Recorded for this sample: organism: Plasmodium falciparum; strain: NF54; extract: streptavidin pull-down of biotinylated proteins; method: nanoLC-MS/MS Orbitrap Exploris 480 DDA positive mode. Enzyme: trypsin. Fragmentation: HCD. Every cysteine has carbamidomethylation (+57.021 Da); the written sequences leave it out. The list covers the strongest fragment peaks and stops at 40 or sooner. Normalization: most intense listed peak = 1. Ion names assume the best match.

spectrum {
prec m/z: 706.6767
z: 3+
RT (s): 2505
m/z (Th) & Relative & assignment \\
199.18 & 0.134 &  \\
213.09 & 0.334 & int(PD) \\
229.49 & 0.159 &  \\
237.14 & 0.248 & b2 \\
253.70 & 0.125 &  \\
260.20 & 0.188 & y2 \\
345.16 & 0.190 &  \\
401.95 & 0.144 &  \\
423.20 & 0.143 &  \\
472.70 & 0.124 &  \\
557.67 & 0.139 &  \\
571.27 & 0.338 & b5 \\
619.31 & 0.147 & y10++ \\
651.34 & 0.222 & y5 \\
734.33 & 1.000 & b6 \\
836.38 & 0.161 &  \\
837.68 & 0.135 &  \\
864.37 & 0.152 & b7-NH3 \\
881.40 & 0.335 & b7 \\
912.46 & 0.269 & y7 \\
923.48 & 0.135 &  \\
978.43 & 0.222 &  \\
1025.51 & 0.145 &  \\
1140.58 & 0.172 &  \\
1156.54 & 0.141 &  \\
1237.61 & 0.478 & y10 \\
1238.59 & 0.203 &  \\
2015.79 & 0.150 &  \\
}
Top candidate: VHGYNYFPDINFFEDIK
How sure: 90%
Runners-up: nothing close
Chemical formula: C102H136N22O28 | Theoretical neutral mass: 2116.9894 Da | Bonds covered: 7 of 16 | Precursor neutral mass: 2117.008 Da